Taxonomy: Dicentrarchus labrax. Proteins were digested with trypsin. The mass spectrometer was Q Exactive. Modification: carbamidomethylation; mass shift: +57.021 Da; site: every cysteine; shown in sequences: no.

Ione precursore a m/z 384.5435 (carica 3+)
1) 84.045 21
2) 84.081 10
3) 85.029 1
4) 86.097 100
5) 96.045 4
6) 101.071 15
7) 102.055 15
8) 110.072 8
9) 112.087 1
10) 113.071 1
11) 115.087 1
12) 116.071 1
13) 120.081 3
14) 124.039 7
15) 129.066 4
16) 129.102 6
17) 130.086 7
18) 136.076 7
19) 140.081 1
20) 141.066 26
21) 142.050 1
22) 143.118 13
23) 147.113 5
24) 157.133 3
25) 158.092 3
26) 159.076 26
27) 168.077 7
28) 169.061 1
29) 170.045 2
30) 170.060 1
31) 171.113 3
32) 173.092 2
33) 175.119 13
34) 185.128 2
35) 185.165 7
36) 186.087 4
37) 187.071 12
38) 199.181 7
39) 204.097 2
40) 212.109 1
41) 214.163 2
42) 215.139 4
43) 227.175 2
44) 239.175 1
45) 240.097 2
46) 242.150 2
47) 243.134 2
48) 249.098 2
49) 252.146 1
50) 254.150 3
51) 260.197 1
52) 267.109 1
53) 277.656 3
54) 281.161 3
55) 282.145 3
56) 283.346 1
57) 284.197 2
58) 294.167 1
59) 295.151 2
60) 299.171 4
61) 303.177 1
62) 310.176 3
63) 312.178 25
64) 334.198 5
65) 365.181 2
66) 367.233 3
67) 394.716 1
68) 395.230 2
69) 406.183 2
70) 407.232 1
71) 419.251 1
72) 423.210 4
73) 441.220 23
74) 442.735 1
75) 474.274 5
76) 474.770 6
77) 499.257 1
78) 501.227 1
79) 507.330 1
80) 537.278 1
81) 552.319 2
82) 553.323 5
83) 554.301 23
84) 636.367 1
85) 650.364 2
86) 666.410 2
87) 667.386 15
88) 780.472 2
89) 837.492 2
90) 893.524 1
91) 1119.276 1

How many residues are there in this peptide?
10 residues.

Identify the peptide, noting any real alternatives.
{"GEQGILLEHR": "99%"}

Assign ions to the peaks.
86.10  immonium L/I
159.08  a2
312.18  y2
554.30  y4
441.22  y3
84.05  immonium E-H2O
667.39  y5
102.06  immonium E
101.07  immonium Q
175.12  y1
143.12  int GI-CO
187.07  b2
110.07  immonium H
199.18  int IL-CO
474.77  y8-NH3 2+
334.20  y5 2+
474.27  y8-H2O 2+
186.09  int QG
423.21  y3-H2O
215.14  int LE-CO
299.17  int QGI
171.11  int GI
277.66  y4 2+
158.09  y1-NH3
284.20  int GIL
227.18  int IL
295.15  y2-NH3
837.49  y7
243.13  int LE
780.47  y6
650.36  y5-NH3
249.10  int EH-H2O
169.06  b2-H2O
419.25  y7 2+
537.28  y4-NH3
267.11  int EH
112.09  immonium R-NH3
294.17  y2-H2O
212.11  y3-H2O 2+

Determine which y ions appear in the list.
y1, y2, y3, y4, y5, y6 and y7.

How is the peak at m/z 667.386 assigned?
Ion y5 is the peak at m/z 667.386: the last 5 residues (LLEHR), charge 1+.